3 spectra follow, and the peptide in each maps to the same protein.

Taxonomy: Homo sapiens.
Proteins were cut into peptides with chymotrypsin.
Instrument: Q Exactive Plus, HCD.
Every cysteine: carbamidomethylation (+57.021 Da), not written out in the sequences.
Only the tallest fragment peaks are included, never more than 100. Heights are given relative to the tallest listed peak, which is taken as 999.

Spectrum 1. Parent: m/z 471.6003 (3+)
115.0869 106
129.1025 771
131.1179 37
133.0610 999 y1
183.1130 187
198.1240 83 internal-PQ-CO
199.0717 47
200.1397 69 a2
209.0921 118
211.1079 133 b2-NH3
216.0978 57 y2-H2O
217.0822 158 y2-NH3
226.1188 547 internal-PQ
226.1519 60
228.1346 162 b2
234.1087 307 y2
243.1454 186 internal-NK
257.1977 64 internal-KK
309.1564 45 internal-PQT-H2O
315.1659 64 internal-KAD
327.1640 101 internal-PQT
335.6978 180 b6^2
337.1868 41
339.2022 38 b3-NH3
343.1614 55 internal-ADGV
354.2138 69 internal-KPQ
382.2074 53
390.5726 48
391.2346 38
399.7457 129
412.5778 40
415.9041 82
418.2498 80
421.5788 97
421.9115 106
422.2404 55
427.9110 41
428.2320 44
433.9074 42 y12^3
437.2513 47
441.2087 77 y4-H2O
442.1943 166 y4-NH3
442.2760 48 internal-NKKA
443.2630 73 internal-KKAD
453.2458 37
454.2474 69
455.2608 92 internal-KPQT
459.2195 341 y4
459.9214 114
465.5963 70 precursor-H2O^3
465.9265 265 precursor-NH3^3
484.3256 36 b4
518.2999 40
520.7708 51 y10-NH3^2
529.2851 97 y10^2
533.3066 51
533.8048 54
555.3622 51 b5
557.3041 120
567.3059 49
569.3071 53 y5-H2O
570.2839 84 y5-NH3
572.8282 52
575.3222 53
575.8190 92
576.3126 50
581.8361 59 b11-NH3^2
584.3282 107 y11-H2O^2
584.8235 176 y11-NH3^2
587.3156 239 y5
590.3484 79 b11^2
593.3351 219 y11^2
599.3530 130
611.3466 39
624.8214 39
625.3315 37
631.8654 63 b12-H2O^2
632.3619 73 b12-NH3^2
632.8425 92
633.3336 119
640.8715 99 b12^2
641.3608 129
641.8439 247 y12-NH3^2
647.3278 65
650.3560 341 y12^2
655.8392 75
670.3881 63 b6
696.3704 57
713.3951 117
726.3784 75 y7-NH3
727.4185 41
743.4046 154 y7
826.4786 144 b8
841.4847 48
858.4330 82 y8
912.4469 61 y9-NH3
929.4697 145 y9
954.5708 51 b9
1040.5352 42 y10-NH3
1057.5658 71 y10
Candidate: LNKKADGVKPQTN
Chance of being right: 0.99
Other contenders: -

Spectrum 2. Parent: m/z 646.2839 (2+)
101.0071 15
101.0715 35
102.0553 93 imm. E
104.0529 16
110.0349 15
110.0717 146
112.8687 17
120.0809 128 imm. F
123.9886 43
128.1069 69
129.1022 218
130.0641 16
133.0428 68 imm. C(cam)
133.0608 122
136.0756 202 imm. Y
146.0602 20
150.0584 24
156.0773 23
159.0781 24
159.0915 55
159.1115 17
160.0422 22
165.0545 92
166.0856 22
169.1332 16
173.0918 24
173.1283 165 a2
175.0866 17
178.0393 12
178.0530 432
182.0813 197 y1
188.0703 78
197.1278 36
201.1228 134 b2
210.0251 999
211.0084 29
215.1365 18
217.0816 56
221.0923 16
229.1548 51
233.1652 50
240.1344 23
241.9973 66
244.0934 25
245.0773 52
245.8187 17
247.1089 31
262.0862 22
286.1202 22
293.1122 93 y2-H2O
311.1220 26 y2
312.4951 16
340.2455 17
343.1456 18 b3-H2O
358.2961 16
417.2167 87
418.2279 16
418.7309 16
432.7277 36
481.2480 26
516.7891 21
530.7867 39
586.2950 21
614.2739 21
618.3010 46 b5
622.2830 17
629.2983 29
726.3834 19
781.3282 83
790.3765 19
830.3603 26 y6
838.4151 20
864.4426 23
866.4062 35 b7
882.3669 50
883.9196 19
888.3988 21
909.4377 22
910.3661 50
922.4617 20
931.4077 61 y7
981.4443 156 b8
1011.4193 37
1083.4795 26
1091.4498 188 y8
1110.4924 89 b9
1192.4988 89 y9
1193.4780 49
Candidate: VTCTRFTDEY
Chance of being right: 0.99
Other contenders: -

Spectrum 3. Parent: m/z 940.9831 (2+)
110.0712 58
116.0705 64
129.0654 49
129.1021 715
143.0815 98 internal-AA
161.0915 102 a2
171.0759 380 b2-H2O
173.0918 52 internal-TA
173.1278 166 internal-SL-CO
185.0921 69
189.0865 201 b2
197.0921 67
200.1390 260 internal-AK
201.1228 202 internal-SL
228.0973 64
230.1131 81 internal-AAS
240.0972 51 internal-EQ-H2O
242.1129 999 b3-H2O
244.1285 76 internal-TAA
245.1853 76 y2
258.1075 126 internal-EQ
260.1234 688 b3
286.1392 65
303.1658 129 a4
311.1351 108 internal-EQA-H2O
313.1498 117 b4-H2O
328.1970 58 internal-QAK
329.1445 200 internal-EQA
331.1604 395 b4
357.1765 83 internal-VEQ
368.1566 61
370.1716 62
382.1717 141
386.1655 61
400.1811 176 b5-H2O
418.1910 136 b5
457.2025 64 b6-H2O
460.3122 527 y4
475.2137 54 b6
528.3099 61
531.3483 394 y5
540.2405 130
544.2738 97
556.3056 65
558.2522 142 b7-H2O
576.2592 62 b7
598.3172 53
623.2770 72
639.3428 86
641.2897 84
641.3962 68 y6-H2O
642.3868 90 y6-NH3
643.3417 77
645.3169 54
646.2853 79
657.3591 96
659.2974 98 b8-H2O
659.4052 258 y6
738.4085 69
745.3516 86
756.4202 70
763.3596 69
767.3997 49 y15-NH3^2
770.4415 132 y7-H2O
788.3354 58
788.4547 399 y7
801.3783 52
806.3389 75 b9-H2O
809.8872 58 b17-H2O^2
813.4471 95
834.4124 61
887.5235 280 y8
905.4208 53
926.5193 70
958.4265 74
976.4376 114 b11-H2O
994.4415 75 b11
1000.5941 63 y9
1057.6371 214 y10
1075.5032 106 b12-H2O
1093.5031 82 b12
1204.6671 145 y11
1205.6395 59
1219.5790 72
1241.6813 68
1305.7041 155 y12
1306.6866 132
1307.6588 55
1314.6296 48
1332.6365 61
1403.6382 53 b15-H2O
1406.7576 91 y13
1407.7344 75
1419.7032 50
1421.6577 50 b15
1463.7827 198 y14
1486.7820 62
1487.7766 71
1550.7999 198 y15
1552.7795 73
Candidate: STAASGTTM[Oxidation]GLVEQAKSLL
Chance of being right: 0.99
Other contenders: -

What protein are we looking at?
Calcium/calmodulin-dependent protein kinase type II subunit beta (CAMK2B, Q13554).

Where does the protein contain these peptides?
VTCTRFTDEY (5-14), STAASGTTMGLVEQAKSLL (327-345), LNKKADGVKPQTN (345-357).

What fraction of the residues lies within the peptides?
Residue count: 41 covered of 666 total (6%).